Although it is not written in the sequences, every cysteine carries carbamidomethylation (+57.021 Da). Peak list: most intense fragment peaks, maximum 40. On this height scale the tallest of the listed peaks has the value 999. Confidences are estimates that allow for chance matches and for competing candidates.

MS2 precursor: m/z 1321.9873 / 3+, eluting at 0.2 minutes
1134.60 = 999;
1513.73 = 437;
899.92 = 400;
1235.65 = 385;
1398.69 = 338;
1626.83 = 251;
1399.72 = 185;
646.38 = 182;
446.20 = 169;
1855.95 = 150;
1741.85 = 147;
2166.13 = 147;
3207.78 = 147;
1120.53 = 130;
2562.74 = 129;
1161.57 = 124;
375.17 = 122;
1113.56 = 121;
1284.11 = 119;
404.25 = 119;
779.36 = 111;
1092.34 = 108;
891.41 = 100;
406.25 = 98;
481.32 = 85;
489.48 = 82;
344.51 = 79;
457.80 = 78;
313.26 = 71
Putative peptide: NPYAFFQNHTQAHIEPTILDLDYTPLYDLESGIK, probability 0.90
Mods: none | Chemical formula: C183H267N43O56 | Backbone bonds with an ion: 11 of 33 | Taxon: Helicobacter pylori | Precursor neutral mass: 3962.940 Da | Residues the ladder does not order: N1-Y3, F5-E15, P16-L19, P25-D28, L29-E30, S31-K34
Fragment assignments:
1134.60 = 999 (y10);
1513.73 = 437 (y13);
899.92 = 400 (b15++);
1235.65 = 385 (y11);
1398.69 = 338 (y12);
1626.83 = 251 (y14);
1399.72 = 185 (none);
646.38 = 182 (y6);
446.20 = 169 (b4);
1855.95 = 150 (none);
1741.85 = 147 (y15);
2166.13 = 147 (y19);
3207.78 = 147 (none);
1120.53 = 130 (none);
2562.74 = 129 (none);
1161.57 = 124 (none);
375.17 = 122 (b3);
1113.56 = 121 (none);
1284.11 = 119 (none);
404.25 = 119 (y4);
779.36 = 111 (none);
1092.34 = 108 (none);
891.41 = 100 (b15-NH3++);
406.25 = 98 (none);
481.32 = 85 (none);
489.48 = 82 (none);
344.51 = 79 (none);
457.80 = 78 (none);
313.26 = 71 (none)

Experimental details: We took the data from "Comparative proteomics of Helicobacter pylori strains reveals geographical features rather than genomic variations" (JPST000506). Recorded for this sample: organism: Helicobacter pylori. Proteolysis: trypsin.